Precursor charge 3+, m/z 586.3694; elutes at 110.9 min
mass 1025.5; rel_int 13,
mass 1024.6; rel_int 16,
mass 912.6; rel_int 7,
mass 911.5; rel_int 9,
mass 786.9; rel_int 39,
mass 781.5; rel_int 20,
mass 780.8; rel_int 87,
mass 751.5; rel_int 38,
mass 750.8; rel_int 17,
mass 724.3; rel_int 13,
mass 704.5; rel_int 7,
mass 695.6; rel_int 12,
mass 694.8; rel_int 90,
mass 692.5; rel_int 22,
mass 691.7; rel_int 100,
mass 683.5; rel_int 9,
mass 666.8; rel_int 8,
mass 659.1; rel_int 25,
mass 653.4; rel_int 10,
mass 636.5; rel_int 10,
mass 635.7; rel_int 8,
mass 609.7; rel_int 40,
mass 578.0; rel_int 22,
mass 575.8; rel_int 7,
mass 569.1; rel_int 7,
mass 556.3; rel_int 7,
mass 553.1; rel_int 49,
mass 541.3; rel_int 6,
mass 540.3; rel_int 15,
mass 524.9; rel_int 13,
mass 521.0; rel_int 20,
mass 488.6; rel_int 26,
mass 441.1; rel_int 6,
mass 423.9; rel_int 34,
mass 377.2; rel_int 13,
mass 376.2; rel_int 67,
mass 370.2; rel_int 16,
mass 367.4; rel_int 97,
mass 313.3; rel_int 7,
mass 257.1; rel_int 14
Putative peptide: NAAIAVLEELK[+229.1629]K[+229.1629]
P(correct): 0.99
Mods: a TMT 6/10/11-plex tag on K11 and a TMT 6/10/11-plex tag on K12 | Intensity explained: 69% | Bond coverage: 10 of 11 | Source protein: Double-stranded RNA-binding protein Staufen homolog 1 (STAU1, O95793) | Location: 240-251 | Protein's organism: Homo sapiens | Order not fixed by the main ion series: N1-A2
Peak identities:
376.2: y1
367.4: y2++
423.9: y3++
488.6: y4++
553.1: y5++
609.7: y6++
659.1: y7++
694.8: y8++
750.8: y9++
786.9: y10++
524.9: y10+++
257.1: b3
370.2: b4
441.1: b5
540.3: b6
653.4: b7
911.5: b9
1024.6: b10
691.7: b11++
377.2: y1 isotope
541.3: b6 isotope
912.6: b9 isotope

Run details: Organism(s): Homo sapiens. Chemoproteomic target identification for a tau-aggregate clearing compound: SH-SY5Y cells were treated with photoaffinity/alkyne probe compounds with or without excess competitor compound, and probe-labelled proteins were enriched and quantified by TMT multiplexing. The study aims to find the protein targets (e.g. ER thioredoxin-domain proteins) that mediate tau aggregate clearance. Recorded for this sample: strain: SH-SY5Y; material: cell lysate; extract: streptavidin enrichment of probe-labelled proteins. Protease for the digest: trypsin. Spectra from Orbitrap Fusion Lumos, fragmentation method CID. The fragment scans are low resolution (about ±0.5 m/z).